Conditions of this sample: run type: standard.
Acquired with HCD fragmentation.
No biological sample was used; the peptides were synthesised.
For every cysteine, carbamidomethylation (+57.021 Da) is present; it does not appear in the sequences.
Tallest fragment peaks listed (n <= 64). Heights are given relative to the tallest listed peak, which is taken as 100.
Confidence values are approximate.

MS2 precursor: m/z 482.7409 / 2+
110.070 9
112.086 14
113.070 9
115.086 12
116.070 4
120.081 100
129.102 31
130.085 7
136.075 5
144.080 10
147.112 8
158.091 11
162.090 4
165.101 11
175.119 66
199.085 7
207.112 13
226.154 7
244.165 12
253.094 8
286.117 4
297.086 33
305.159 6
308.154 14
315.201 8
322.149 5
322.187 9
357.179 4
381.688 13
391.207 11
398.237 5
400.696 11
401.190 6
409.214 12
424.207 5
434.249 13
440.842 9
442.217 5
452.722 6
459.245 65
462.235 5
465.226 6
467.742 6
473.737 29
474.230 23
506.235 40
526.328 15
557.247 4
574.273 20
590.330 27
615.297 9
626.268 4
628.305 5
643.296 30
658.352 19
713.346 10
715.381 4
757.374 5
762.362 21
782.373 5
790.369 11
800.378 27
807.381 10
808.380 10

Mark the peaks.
{"175.119": "y1+ +R", "322.187": "y2+ +F", "459.245": "y3+ +H", "574.273": "y4+ +D", "391.207": "b3+ +FSR", "506.235": "b4+ +D", "643.296": "b5+ +H", "322.149": "b5++", "790.369": "b6+ +F", "158.091": "y1-NH3+", "305.159": "y2-NH3+", "442.217": "y3-NH3+", "557.247": "y4-NH3+", "713.346": "y5-NH3+", "357.179": "y5-NH3++", "800.378": "y6-NH3+", "400.696": "y6-NH3++", "626.268": "b5-NH3+", "207.112": "a2+", "615.297": "a5+", "762.362": "a6+", "473.737": "precursor-H2O++", "474.230": "precursor-NH3++", "253.094": "int DH", "110.070": "imm. H", "112.086": "imm. R-NH3", "120.081": "imm. F"}

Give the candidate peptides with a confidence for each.
* FSRDHFR (98%)

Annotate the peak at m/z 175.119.
m/z 175.119, ion y1+, the last residue (R), charge 1+.